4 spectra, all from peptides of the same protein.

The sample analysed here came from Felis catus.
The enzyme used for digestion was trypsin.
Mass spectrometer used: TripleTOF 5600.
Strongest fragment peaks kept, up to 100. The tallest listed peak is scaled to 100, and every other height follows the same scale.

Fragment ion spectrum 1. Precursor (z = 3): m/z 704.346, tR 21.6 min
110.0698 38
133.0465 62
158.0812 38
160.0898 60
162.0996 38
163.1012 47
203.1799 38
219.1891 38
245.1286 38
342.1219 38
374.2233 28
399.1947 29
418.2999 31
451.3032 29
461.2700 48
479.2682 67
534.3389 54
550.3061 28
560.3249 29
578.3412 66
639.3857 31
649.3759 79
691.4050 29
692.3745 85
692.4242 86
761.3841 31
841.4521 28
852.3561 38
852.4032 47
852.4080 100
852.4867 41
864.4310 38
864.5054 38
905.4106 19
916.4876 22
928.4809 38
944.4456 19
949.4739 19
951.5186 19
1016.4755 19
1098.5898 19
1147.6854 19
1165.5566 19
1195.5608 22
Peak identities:
841.4521 y4
928.4809 y5
479.2682 b2
578.3412 b3
692.3745 b4
852.4080 b5
949.4739 b6
649.3759 y3-CH4SO
461.2700 b2-H2O
560.3249 b3-H2O
1165.5566 b8-H2O
Top hit: (+304.21)-SSVNC(+57.02)PFSSQDM(+15.99)K(+304.21) - confident, 99%

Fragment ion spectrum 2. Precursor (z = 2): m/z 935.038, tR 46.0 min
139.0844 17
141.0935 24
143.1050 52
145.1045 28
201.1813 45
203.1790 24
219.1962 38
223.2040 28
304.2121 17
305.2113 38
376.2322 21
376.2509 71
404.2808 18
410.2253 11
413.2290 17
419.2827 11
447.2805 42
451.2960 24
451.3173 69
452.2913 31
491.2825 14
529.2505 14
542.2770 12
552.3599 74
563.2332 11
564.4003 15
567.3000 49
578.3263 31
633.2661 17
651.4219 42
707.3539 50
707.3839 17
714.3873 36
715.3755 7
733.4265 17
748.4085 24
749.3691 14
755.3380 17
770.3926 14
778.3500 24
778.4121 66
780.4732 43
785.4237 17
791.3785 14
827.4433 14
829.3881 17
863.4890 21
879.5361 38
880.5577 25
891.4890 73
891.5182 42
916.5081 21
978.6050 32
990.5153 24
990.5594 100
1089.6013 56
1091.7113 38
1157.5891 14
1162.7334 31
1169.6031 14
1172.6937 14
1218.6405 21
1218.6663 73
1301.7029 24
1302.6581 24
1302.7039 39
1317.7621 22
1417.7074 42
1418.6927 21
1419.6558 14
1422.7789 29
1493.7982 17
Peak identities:
451.3173 y1
552.3599 y2
651.4219 y3
780.4732 y4
879.5361 y5
978.6050 y6
1091.7113 y7
1162.7334 y8
376.2509 b1
447.2805 b2
578.3263 b3
707.3839 b4
778.4121 b5
891.4890 b6
990.5594 b7
1218.6663 b9
1317.7621 b10
863.4890 a6
305.2113 whole tag
Top hit: (+304.21)-AAMEALVVEVTK(+304.21) - fairly confident, 90%

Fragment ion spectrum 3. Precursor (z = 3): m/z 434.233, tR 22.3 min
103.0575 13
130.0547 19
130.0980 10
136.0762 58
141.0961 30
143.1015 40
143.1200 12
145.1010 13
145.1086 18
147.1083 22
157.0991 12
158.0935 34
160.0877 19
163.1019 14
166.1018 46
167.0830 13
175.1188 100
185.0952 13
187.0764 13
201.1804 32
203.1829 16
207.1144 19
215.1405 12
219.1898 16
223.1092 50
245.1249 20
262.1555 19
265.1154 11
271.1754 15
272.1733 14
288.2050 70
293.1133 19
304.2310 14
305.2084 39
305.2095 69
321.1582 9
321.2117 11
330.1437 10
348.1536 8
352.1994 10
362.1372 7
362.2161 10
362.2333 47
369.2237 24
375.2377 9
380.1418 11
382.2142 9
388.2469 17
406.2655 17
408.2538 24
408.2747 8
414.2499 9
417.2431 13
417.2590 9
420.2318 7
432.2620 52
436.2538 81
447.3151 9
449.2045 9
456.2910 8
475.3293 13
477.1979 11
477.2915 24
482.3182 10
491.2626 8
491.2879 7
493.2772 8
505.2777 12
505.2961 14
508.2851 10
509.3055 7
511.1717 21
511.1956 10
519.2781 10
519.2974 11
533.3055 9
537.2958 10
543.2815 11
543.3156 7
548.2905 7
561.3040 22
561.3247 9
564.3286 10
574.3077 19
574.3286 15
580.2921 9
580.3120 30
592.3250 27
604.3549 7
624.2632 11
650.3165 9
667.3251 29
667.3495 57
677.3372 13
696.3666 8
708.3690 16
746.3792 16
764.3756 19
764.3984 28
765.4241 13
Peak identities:
175.1188 y1
288.2050 y2
417.2431 y3
580.3120 y4
667.3495 y5
764.3984 y6
436.2538 b1
537.2958 b2
158.0935 y1-NH3
271.1754 y2-NH3
650.3165 y5-NH3
746.3792 y6-H2O
519.2974 b2-H2O
408.2538 a1
509.3055 a2
330.1437 internal-PSY-H2O
348.1536 internal-PSY
449.2045 internal-TPSY
477.1979 internal-PSYE
136.0762 immonium Y
Top hit: (+304.21)-MTPSYEIR - confident, 99%

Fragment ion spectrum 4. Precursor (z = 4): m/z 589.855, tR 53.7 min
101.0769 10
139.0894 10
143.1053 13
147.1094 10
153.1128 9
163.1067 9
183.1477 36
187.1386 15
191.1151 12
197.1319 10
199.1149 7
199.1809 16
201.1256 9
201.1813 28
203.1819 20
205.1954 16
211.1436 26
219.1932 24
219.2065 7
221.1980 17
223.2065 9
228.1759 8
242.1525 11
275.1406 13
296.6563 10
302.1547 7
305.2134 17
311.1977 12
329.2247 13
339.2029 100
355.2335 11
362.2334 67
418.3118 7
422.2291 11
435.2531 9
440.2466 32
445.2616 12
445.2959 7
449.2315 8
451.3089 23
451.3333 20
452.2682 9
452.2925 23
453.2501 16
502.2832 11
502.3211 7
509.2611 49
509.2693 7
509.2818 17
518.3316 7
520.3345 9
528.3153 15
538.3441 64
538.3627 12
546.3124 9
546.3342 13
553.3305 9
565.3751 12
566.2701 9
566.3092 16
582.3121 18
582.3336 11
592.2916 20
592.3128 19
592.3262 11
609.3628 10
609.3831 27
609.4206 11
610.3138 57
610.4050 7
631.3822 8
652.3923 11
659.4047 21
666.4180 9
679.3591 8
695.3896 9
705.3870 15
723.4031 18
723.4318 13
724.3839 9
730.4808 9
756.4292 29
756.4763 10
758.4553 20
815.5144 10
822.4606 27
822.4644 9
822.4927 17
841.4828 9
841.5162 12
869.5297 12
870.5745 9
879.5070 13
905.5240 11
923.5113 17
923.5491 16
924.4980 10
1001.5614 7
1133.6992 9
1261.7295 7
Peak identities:
451.3089 y1
538.3441 y2
609.3831 y3
869.5297 y5
362.2334 b1
509.2693 b2
610.3138 b3
723.4031 b4
822.4644 b5
923.5113 b6
1261.7295 b9
520.3345 y2-H2O
546.3124 b3-CH4SO
592.3128 b3-H2O
705.3870 b4-H2O
905.5240 b6-H2O
582.3121 a3
339.2029 internal-PLQ
355.2335 internal-LQL
440.2466 internal-TPLQ
305.2134 whole tag
Top hit: (+304.21)-GM(+15.99)TLVTPLQLLLFASK(+304.21) - confident, 99%

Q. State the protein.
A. RNA helicase (DHX9, A0ABI7WE28).

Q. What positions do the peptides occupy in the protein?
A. MTPSYEIR (17-24), SSVNCPFSSQDMK (1026-1038), GMTLVTPLQLLLFASK (1059-1074), AAMEALVVEVTK (1106-1117).

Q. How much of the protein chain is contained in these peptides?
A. Residues covered: 49; residues in the protein: 1336; coverage: 4%.